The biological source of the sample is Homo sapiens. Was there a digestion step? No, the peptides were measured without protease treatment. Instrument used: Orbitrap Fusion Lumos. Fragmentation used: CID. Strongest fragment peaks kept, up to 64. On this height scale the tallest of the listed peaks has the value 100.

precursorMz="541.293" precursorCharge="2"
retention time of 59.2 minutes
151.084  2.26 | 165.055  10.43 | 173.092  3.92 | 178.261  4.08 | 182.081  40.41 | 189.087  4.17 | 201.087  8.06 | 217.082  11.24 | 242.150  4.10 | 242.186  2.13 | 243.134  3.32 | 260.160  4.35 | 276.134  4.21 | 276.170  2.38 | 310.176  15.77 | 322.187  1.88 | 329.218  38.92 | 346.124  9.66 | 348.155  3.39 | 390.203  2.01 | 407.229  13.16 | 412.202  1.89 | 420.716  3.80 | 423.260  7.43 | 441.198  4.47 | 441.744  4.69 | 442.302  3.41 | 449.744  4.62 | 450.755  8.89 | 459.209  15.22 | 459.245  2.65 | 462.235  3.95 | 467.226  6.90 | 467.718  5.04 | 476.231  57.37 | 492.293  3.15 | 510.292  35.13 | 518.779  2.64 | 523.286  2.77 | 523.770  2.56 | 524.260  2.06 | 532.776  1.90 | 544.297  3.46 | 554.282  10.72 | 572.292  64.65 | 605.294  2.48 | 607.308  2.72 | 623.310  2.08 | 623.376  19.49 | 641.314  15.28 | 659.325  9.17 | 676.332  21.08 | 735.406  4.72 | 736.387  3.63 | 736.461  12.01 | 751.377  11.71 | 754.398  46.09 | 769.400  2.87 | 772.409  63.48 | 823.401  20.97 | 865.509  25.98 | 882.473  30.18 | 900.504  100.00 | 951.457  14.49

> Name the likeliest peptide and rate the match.
SEELLSLKY
Assignment confidence: 99%
Alternatives: none close

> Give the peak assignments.
900.504 -> b(8), 572.292 -> b(5), 772.409 -> b(7), 754.398 -> b(7)-H2O, 182.081 -> y(1), 329.218 -> internal-SLK, 510.292 -> y(4), 865.509 -> y(7), 623.376 -> y(5), 310.176 -> y(2), 641.314 -> b(6)-H2O, 459.209 -> b(4), 736.461 -> y(6), 217.082 -> b(2), 554.282 -> b(5)-H2O, 346.124 -> b(3), 659.325 -> b(6), 450.755 -> b(8)^2, 423.260 -> y(3), 441.198 -> b(4)-H2O, 189.087 -> a(2), 544.297 -> a(5), 442.302 -> internal-LSLK, 243.134 -> internal-EL, 242.186 -> internal-LK, 532.776 -> parent-NH3^2
Probably co-isolated: AEFKEAFQL, charge 2, m/z 541.78; its peaks: 201.087 -> b(2), 260.160 -> y(2), 348.155 -> b(3), 407.229 -> y(3), 605.294 -> b(5), 607.308 -> y(5), 676.332 -> b(6), 735.406 -> y(6), 823.401 -> b(7), 882.473 -> y(7), 951.457 -> b(8)